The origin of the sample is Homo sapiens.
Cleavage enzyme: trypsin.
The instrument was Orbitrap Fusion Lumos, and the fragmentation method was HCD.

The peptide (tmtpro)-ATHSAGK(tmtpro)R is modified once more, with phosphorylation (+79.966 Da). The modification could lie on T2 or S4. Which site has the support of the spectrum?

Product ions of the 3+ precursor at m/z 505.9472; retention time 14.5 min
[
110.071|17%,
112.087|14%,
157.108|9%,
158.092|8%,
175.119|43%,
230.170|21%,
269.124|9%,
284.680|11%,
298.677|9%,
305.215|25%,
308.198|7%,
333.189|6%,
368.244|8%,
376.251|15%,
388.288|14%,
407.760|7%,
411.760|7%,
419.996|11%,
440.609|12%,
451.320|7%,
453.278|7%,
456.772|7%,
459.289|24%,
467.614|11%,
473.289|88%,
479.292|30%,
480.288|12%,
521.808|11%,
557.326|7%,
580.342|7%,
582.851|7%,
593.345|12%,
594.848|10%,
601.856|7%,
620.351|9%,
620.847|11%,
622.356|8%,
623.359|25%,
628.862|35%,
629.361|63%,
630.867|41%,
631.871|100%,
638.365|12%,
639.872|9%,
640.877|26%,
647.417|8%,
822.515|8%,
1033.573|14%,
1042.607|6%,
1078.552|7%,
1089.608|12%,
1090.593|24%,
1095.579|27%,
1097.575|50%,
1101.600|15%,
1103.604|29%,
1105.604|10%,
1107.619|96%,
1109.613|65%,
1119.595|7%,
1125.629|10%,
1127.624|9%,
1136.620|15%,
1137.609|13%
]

The modification sits at T2, so the peptide is (tmtpro)-AT(ph)HSAGK(tmtpro)R. A fit to y5^2 at 411.760, y6^2 at 480.288 and y5 at 822.515 is obtained with T2 and not with S4.

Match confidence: 99%
Peak assignments: 110.071: imm. H, 112.087: imm. R-17, 157.108: y1-18, 158.092: y1-17, 175.119: y1, 298.677: b3-98^2, 305.215: whole tag, 368.244: y4^2, 376.251: b1, 411.760: y5^2, 459.289: b2-98, 473.289: parent-98^3, 480.288: y6^2, 521.808: y7-98^2, 647.417: y3-17, 822.515: y5, 1042.607: y7-98